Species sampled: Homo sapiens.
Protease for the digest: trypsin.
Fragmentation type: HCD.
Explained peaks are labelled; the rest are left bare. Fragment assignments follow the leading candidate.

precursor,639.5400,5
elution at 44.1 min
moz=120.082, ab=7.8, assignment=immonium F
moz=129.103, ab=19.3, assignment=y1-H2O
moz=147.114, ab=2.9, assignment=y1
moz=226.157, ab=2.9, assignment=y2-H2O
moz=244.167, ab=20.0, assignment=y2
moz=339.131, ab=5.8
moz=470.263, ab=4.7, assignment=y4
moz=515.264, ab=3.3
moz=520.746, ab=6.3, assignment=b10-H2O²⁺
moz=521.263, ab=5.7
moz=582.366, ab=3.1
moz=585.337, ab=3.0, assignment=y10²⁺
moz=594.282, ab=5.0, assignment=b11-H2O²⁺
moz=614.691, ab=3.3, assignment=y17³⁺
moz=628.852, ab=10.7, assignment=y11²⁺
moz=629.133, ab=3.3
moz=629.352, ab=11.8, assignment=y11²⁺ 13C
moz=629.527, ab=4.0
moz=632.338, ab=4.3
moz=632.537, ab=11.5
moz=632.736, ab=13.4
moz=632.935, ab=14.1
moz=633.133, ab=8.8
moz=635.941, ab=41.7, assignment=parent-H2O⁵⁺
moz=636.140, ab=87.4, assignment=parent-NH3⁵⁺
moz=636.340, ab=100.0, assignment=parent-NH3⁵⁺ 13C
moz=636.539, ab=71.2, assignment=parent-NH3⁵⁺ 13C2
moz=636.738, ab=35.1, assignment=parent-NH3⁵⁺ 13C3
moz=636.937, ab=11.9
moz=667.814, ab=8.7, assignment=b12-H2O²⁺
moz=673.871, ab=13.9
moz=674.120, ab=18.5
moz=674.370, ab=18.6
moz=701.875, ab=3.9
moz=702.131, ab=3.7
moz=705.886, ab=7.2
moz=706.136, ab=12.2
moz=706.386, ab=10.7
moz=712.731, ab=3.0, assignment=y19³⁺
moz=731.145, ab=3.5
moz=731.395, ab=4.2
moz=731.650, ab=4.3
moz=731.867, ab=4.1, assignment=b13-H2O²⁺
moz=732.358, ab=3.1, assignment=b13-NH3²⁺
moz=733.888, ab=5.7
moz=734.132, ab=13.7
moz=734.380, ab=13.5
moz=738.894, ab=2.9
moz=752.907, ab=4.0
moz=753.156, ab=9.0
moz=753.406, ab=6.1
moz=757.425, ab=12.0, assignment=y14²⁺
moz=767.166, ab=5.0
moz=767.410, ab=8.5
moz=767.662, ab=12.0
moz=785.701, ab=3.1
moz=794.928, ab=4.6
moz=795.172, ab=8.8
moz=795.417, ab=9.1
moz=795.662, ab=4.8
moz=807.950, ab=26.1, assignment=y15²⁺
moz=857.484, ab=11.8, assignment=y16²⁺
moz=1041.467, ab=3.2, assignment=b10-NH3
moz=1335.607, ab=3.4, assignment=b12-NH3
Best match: QGSTQGRLDDFFKVTGSLSSAKRKEPEPK, probable, 90%
PTMs: none; Formula: C138H225N41O46; Mass error: +3.4 ppm; Explained intensity: 63%; Bonds covered: 10 of 28; Protein's organism: Homo sapiens